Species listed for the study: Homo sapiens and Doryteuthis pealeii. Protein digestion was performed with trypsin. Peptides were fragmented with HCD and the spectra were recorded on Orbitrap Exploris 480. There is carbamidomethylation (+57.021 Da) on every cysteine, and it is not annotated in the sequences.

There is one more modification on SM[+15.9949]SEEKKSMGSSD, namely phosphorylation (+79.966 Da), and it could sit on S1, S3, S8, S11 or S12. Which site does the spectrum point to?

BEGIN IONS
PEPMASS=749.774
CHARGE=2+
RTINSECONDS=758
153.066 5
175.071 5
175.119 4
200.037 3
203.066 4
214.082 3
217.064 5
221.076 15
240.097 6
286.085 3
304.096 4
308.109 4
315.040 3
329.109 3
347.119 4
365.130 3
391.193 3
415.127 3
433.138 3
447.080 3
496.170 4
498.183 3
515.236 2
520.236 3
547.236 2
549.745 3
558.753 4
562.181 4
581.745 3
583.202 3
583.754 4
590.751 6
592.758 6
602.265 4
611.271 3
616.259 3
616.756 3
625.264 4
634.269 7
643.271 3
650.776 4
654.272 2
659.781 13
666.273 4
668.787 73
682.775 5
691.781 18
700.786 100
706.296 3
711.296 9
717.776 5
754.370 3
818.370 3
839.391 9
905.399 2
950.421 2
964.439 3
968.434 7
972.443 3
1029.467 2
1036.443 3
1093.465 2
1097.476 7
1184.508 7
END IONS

The modification is placed on S1, which gives S[+79.9663]M[+15.9949]SEEKKSMGSSD. When tested against y11++ at 592.758, y12++ at 666.273 and y11+ at 1184.508, the placement at S1 holds and the placement at S3 does not. For y7+ at 711.296, y8+ at 839.391 and y11+ at 1184.508, S1 gives a match and placement on S8 gives none. The signal assigned to y7+ at 711.296, y8+ at 839.391 and y11+ at 1184.508 is compatible with S1 and not with S11.

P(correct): 99%
Identified fragments: 700.79 (precursor-H3PO4++) | 221.08 (y2+) | 711.30 (y7+) | 839.39 (y8+) | 1184.51 (y11+) | 634.27 (b12-H3PO4++) | 968.43 (y9+) | 1097.48 (y10+) | 590.75 (b11-H3PO4++) | 592.76 (y11++) | 217.06 (b2-H3PO4+) | 175.07 (int SS) | 717.78 (precursor-CH4SO++) | 203.07 (y2-H2O+) | 304.10 (b3-H3PO4+) | 308.11 (y3+) | 496.17 (y5+) | 666.27 (y12++) | 347.12 (y4-H2O+) | 583.75 (y11-H2O++) | 562.18 (b5-H3PO4+) | 433.14 (b4-H3PO4+) | 1036.44 (b9-H3PO4+) | 365.13 (y4+) | 583.20 (y6+) | 818.37 (b7-H3PO4+) | 315.04 (b2+) | 547.24 (b10-H3PO4++) | 1093.47 (b10-H3PO4+) | 950.42 (y9-H2O+) | 905.40 (b8-H3PO4+)